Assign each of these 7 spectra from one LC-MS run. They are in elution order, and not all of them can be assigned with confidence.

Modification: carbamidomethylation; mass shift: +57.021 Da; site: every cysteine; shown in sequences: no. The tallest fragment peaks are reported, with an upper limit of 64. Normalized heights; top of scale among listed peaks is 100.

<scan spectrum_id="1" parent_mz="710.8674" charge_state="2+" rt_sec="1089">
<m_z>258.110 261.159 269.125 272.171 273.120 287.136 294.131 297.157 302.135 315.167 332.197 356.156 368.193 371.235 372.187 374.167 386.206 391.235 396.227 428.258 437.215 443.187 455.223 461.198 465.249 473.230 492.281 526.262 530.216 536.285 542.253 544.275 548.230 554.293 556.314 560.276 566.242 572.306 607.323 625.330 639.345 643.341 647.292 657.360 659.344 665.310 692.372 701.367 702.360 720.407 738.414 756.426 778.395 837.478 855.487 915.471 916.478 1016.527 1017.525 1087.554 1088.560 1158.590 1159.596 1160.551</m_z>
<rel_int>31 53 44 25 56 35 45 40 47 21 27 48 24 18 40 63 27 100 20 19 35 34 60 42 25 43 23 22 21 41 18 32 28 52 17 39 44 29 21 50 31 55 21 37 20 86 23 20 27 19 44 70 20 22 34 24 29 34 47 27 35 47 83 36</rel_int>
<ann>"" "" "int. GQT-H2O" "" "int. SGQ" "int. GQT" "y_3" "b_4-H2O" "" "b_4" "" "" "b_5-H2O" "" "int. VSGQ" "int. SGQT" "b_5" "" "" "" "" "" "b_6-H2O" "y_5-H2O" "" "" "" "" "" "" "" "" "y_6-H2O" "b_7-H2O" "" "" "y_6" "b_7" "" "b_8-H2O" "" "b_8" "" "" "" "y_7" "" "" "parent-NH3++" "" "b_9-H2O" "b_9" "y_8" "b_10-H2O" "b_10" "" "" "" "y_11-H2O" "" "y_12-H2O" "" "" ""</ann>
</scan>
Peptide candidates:
#1 VGASASVAIVSGQTSS (confidence 0.99)
Organism: Myxococcus xanthus
Precursor neutral mass: 1419.720 Da

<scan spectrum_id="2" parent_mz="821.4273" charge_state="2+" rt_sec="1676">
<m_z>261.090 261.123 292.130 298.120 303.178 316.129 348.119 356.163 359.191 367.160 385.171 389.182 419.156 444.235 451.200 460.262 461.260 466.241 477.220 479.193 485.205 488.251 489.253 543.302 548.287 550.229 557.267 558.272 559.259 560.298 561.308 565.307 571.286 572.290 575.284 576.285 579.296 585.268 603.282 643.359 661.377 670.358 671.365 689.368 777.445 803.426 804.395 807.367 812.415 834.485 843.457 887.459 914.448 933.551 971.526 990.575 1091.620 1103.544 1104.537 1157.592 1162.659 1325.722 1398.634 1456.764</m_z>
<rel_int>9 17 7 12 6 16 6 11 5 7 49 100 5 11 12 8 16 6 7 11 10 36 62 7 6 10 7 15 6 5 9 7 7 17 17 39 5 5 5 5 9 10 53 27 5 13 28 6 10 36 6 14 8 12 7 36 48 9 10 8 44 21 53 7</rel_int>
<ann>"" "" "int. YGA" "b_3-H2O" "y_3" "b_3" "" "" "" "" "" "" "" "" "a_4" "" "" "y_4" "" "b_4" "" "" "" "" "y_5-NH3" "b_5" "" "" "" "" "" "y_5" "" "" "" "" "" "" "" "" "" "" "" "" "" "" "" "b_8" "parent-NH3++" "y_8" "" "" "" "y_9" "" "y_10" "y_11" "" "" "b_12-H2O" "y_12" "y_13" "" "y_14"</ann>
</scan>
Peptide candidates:
#1 SPMYATGVGLVVYGAR via the M+1 peak (confidence 0.99)
Organism: Myxococcus xanthus
Precursor neutral mass: 1640.840 Da (M+1 peak)

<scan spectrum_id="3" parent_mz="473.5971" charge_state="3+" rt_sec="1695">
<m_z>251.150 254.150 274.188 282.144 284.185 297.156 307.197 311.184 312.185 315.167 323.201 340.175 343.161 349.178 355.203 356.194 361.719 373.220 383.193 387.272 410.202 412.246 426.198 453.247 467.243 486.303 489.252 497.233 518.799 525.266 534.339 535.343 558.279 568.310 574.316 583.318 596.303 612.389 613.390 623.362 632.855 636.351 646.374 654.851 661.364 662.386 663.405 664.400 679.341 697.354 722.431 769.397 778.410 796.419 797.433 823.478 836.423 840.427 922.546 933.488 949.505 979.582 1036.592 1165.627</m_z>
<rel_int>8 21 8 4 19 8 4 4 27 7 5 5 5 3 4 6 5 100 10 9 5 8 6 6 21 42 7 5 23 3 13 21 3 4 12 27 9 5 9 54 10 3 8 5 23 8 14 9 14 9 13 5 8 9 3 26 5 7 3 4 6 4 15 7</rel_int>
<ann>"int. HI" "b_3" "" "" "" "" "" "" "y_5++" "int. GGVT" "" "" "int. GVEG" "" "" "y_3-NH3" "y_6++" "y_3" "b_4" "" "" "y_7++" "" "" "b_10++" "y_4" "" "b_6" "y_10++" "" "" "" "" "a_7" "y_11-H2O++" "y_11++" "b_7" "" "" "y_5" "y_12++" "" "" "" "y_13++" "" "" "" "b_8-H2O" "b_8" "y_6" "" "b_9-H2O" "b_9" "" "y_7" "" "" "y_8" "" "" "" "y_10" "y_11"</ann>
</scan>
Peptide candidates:
#1 PGVEGGVTVHIPTR (confidence 0.99)
Precursor neutral mass: 1417.769 Da

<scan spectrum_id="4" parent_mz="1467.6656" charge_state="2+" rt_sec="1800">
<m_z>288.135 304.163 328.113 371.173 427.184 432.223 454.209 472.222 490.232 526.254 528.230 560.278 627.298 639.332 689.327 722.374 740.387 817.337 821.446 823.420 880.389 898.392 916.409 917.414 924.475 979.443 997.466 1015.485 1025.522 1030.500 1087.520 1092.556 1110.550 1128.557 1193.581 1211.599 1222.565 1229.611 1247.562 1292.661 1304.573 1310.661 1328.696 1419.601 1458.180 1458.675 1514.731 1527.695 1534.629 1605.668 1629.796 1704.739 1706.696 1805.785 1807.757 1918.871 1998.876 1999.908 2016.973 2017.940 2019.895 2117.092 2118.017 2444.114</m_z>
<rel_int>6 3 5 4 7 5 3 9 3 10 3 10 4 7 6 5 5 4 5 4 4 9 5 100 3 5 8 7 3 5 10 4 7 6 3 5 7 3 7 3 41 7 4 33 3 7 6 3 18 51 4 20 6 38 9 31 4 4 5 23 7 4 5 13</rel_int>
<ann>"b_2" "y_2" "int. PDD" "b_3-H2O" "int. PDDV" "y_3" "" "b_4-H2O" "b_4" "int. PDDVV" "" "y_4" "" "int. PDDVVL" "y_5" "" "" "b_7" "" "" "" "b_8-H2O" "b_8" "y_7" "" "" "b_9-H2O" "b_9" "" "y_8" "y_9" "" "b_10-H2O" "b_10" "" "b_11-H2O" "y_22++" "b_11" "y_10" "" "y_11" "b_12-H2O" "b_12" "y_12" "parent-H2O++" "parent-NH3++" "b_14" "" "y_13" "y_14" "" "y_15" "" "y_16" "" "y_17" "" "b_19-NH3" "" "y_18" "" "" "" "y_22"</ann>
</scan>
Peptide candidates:
#1 WTTTPDDVVLTVADN[+0.9840]GCGIPMEQQER via the M+1 peak (confidence 0.90)
Organism: Myxococcus xanthus
Precursor neutral mass: 2933.317 Da (M+1 peak)

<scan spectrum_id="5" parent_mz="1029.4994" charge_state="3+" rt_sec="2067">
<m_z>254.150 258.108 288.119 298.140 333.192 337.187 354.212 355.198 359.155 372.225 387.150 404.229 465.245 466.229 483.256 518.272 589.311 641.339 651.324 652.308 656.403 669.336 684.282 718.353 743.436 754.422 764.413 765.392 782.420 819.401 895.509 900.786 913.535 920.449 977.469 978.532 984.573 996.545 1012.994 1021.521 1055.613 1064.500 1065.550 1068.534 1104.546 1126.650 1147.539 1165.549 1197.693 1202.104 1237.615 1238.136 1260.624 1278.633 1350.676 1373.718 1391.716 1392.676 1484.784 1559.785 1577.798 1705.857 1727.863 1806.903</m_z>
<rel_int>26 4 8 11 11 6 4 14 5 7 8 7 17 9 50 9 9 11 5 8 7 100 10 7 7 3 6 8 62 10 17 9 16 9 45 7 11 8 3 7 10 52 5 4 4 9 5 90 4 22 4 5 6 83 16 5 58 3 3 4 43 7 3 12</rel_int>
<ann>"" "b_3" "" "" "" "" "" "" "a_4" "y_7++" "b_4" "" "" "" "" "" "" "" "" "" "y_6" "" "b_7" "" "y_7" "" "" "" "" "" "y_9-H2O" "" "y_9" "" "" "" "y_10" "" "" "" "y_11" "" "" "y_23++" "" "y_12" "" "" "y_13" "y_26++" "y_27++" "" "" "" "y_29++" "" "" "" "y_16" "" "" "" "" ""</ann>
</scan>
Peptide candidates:
#1 AEGEPEAPVAAAEDTAAADTAAAAGLSPADLLK and a sodium ion in place of a proton (+21.982 Da), position not fixed by the fragments (confidence 0.40)
Precursor neutral mass: 3085.476 Da

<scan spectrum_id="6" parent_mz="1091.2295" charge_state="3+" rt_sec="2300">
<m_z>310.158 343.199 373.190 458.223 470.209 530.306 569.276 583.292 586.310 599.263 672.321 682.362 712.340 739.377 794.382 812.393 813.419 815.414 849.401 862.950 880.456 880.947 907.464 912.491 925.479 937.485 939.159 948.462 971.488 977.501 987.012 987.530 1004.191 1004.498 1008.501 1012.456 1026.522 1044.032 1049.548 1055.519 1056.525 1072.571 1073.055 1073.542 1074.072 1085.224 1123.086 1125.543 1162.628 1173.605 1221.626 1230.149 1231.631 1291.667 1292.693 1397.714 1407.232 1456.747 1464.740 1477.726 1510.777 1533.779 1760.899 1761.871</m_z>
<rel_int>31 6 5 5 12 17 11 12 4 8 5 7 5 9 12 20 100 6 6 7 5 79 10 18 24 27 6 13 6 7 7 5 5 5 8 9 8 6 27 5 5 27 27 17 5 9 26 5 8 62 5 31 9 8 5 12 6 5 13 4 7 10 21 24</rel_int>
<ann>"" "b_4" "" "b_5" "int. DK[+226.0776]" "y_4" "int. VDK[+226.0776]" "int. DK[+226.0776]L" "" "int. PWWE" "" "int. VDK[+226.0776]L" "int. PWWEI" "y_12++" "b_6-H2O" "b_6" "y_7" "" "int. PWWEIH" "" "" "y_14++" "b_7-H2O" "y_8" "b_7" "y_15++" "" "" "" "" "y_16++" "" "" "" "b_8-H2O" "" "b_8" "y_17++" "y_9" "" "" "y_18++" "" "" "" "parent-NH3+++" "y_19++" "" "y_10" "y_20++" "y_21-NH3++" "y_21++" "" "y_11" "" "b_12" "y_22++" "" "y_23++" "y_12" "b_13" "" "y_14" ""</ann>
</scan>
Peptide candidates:
#1 SGVVDK[+226.0776]LTTGNVLPWWEIHVPADQQVR via the M+1 peak (confidence 0.90)
Organism: Myxococcus xanthus
Precursor neutral mass: 3270.667 Da (M+1 peak)

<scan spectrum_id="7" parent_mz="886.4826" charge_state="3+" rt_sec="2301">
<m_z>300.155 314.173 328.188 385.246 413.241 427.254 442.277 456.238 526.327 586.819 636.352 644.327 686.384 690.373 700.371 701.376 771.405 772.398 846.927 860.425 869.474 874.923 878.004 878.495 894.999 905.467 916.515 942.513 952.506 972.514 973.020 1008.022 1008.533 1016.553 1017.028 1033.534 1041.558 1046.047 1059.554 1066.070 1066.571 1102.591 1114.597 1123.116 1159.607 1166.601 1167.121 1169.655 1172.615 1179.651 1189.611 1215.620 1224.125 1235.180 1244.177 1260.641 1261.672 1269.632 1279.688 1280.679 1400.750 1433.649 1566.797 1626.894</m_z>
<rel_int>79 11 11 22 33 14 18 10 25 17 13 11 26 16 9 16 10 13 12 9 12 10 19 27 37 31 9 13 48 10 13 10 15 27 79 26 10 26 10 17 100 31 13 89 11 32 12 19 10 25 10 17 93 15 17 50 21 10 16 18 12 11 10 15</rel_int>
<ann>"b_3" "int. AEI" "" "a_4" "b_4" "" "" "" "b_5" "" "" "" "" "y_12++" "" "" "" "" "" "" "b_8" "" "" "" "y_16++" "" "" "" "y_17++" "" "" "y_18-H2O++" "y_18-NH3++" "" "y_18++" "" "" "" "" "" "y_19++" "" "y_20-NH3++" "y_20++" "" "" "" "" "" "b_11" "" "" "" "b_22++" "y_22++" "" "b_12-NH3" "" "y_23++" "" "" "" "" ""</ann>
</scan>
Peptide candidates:
#1 VAEILVEN[+0.9840]GRPVEFGQALFRIEVA (confidence 0.90)
Precursor neutral mass: 2656.426 Da

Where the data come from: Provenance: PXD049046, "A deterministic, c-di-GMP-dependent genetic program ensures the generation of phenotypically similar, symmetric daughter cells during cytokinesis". The sample is from Myxococcus xanthus. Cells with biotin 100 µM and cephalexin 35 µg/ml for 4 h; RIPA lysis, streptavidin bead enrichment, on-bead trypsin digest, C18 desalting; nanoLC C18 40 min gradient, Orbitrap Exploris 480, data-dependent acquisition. Experimental condition: material: cells; treatment: biotin 100 µM and cephalexin 35 µg/ml; time: 4 h; medium: 1% CTT liquid medium; extract: streptavidin enrichment of biotinylated proteins, on-bead tryptic digest. Proteolytic enzyme: trypsin. Instrument used: Orbitrap Exploris 480. Fragmentation used: HCD.